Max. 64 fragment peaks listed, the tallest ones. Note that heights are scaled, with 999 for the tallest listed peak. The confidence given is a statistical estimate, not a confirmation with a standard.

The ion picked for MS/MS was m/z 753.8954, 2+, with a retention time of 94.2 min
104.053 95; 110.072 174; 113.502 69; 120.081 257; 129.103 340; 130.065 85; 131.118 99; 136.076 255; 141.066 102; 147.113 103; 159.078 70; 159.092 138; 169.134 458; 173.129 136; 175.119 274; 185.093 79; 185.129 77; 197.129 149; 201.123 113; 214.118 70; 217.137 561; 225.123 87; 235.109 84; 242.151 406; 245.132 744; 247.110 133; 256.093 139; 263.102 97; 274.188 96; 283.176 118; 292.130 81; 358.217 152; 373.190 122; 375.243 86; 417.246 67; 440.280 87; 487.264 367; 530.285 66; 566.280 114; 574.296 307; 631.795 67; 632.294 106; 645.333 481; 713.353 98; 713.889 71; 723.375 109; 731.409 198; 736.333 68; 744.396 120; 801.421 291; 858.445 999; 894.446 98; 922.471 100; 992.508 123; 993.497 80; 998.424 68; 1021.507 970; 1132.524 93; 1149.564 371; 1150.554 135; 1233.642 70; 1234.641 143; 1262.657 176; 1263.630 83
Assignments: 175.119 (y_1+ +R); 487.264 (y_4+ +PSQ); 574.296 (y_5+ +S); 645.333 (y_6+ +A); 744.396 (y_7+ +V); 801.421 (y_8+ +G); 858.445 (y_9+ +G); 1021.507 (y_10+ +Y); 1149.564 (y_11+ +Q); 1262.657 (y_12+ +L); 245.132 (b_2+ +LM); 358.217 (b_3+ +L); 566.280 (y_11-H2O++); 217.137 (a_2+); 141.066 (AS-H2O internal); 159.078 (AS internal); 185.093 (SP internal); 214.118 (GGV internal); 242.151 (LQ internal); 292.130 (QY internal); 373.190 (MLQ internal); 104.053 (imm M); 136.076 (imm Y)
Best hit: LMLQYGGVASPSQR (0.99)
Mass error: +6.8 ppm | Intensity explained: 59% | Backbone bonds with an ion: 10 of 13 | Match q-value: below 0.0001 | Taxon: Mus musculus

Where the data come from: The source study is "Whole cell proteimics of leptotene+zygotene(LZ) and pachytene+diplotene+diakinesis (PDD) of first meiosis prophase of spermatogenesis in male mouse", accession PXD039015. The analysed material came from Mus musculus. Enzyme used for proteolysis: trypsin. Mass spectrometer: Q Exactive Plus. Fragmentation method: HCD.